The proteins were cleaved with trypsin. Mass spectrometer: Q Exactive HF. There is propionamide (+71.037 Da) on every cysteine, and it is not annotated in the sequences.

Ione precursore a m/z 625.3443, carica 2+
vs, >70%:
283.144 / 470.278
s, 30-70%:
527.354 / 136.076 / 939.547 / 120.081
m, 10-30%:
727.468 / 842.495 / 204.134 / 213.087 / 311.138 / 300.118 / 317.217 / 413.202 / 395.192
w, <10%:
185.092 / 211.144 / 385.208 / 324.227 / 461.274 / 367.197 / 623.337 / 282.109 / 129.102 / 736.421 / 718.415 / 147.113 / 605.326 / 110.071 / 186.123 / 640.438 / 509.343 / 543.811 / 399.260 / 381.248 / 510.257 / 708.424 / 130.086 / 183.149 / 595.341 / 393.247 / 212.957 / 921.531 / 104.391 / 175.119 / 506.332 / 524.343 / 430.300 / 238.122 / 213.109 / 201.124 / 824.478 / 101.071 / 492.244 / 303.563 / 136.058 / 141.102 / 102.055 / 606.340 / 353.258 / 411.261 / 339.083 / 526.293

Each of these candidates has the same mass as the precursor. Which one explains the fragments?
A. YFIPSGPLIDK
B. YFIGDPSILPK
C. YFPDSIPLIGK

C

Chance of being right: 99%
Fragment annotation: 147.113 y1; 204.134 y2; 317.217 y3; 430.300 y4; 527.354 y5; 640.438 y6; 727.468 y7; 842.495 y8; 939.547 y9; 470.278 y9^2+; 543.811 y10^2+; 311.138 b2; 129.102 y1-H2O; 130.086 y1-NH3; 186.123 y2-H2O; 824.478 y8-H2O; 921.531 y9-H2O; 461.274 y9-H2O^2+; 283.144 a2; 183.149 internal-IP-CO; 185.092 internal-PD-CO; 201.124 internal-SI; 211.144 internal-IP; 213.087 internal-PD; 282.109 internal-PDS-H2O; 300.118 internal-PDS; 324.227 internal-IPL; 381.248 internal-PLIG; 411.261 internal-SIPL; 413.202 internal-PDSI; 510.257 internal-PDSIP; 623.337 internal-PDSIPL; 120.081 F immonium; 136.076 Y immonium